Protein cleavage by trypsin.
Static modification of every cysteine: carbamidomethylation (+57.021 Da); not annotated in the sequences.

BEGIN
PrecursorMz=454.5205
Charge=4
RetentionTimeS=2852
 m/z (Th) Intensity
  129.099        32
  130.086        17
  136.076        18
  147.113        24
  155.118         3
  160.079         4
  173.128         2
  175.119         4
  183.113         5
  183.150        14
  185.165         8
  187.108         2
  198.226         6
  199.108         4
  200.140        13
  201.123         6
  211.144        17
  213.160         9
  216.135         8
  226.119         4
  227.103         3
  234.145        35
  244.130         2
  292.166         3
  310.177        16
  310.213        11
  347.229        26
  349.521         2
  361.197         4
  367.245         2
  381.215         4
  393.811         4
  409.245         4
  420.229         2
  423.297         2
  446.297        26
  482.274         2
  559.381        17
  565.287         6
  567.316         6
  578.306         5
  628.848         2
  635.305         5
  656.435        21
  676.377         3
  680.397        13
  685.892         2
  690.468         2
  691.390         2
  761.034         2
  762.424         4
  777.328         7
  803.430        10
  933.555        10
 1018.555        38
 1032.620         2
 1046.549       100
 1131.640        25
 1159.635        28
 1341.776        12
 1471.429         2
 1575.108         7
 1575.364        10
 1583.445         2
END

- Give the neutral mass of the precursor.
  Mass (neutral) 1814.053 Da, computed as (m/z − 1.00728) × 4.

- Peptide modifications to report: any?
  Nope.

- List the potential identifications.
  GHRVDRVPELPLVLSK
Assignment confidence: confident
Competing matches: none found

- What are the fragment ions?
  y1-NH3 (130.086) | y1 (147.113) | internal LS-CO (173.128) | internal LS-H2O (183.113) | internal LP-CO (183.150) | internal LV-CO (185.165) | internal PE-CO (199.108) | internal LS (201.123) | internal LP (211.144) | internal LV (213.160) | y2-H2O (216.135) | internal PE (227.103) | y2 (234.145) | internal PLV (310.213) | y3 (347.229) | b9+++ (349.521) | b6++ (361.197) | internal LPLV (423.297) | y4 (446.297) | internal RVPE (482.274) | y5 (559.381) | b5 (565.287) | b11++ (628.848) | y6 (656.435) | b7-NH3 (803.430) | a9 (1018.555) | b9 (1046.549) | a10 (1131.640) | b10 (1159.635)

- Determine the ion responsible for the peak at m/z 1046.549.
  It is b9 at m/z 1046.549: the first 9 residues (GHRVDRVPE), charge 1+.